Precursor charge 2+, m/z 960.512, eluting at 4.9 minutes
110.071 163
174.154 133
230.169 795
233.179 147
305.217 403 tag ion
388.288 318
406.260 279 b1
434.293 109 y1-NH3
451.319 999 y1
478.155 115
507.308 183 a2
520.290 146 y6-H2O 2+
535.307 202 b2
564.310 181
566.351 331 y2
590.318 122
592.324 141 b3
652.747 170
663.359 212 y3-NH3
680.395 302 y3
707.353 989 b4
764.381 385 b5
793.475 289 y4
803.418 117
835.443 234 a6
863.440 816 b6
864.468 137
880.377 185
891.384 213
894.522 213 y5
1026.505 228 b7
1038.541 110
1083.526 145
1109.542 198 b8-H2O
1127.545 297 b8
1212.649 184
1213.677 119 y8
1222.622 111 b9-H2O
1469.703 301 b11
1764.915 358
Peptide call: (tmtpro)-TEGDGVYTLNDK(tmtpro)
Confidence: very strong
Runners-up: none close
Calculated mass: 1919.0133 Da; Intensity explained: 68%; Cleavages seen: 11 of 11; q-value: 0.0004; Measured neutral mass: 1919.009 Da

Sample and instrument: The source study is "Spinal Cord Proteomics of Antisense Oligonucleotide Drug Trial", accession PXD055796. In terms of species, the sample is from Homo sapiens. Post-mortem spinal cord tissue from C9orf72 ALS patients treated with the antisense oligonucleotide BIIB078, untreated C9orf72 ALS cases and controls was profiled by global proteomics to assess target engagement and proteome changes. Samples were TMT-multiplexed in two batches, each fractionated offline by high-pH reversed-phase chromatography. Sample conditions: run type: fraction series; material: spinal cord tissue; extract: high-pH reversed-phase peptide fraction; fraction: 57. The peptides come from proteins digested with trypsin. The instrument was Orbitrap Astral, and the fragmentation method was HCD.